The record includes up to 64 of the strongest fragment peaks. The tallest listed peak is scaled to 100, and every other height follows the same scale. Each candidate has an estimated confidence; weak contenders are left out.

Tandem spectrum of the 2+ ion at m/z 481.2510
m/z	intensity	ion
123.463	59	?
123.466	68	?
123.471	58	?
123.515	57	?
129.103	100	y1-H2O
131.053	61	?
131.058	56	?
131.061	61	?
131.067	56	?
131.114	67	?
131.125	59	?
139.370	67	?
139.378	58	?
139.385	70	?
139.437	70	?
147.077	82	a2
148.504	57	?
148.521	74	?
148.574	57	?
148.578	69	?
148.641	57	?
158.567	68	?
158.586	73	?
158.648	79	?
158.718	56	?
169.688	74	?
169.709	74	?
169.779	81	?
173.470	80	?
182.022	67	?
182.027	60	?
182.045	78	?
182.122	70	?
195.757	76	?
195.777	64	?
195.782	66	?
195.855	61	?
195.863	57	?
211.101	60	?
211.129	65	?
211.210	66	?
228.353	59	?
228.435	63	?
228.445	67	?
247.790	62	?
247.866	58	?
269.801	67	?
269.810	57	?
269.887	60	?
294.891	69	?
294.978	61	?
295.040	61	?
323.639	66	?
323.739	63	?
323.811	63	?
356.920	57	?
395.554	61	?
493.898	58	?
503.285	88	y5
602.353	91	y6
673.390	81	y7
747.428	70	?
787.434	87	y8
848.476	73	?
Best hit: SSNAVEAGVK
Conf.: medium, 75%

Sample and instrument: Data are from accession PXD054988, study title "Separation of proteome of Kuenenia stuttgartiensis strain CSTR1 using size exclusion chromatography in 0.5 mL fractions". The origin of the sample is Candidatus Kuenenia stuttgartensis. Cell extract of the anammox bacterium Kuenenia stuttgartiensis strain CSTR1 was separated by size exclusion chromatography into 0.5 mL fractions. Each fraction and the crude extract were analysed by shotgun proteomics to map protein elution profiles. Digestion: trypsin. Instrument = Orbitrap Fusion; fragmentation = HCD.